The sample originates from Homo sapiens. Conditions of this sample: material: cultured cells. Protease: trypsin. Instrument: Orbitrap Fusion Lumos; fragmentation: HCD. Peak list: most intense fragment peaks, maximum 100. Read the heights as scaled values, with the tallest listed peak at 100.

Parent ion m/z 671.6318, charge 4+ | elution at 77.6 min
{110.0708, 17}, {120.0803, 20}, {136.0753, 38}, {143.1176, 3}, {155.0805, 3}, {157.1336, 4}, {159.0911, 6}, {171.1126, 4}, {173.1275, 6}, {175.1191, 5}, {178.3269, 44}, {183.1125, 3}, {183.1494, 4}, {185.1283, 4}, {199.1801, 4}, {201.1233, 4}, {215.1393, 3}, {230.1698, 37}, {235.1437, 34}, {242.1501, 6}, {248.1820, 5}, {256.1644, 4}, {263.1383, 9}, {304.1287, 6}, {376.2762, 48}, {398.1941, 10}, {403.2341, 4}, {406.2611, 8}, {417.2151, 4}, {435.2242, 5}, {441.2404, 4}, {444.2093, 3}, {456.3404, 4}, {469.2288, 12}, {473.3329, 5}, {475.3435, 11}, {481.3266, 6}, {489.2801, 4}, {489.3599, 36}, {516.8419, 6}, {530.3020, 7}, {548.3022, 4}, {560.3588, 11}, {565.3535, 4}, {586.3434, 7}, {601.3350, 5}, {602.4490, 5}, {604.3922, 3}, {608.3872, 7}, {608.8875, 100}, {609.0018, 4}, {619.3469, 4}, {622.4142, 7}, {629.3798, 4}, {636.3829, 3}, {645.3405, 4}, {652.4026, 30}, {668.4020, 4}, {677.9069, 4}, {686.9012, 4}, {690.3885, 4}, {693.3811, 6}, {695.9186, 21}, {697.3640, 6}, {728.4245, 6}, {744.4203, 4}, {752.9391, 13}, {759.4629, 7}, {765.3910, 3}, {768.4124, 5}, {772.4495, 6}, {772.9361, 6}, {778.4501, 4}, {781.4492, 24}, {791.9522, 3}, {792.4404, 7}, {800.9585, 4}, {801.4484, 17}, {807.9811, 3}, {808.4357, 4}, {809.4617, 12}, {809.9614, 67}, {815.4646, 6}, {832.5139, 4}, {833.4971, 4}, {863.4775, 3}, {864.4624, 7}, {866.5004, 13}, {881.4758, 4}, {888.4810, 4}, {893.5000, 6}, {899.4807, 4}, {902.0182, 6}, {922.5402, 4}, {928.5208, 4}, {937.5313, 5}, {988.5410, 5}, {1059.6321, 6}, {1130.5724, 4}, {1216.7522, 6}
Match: YVASYLLAALGGNSSPSAK(tmt)DIK(tmt), near certain
Calculated monoisotopic mass: 2682.4998 Da | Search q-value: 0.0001 | Protein's organism: Homo sapiens
Annotation: Imm-Y at 136.0753, internal VA-CO at 143.1176, internal LA-CO at 157.1336, internal VA at 171.1126, internal LA at 185.1283, intact tag at 230.1698, a2 at 235.1437, internal ALG at 242.1501, internal LAA at 256.1644, b2 at 263.1383, y1 at 376.2762, y7 3+ at 406.2611, internal ASYL at 435.2242, y4 2+ at 481.3266, y2 at 489.3599, y5 2+ at 516.8419, y6 2+ at 560.3588, y3 at 604.3922, y7 2+ at 608.8875, y8 2+ at 652.4026, y9 2+ at 695.9186, b6 at 697.3640, y10-NH3 2+ at 744.4203, y10 2+ at 752.9391, y11-H2O 2+ at 772.4495, y11-NH3 2+ at 772.9361, y11 2+ at 781.4492, y12-H2O 2+ at 800.9585, y12-NH3 2+ at 801.4484, y12 2+ at 809.9614, b8-H2O at 863.4775, y13 2+ at 866.5004, b8 at 881.4758, y14-NH3 2+ at 893.5000, y14 2+ at 902.0182, y15 2+ at 937.5313, y7 at 1216.7522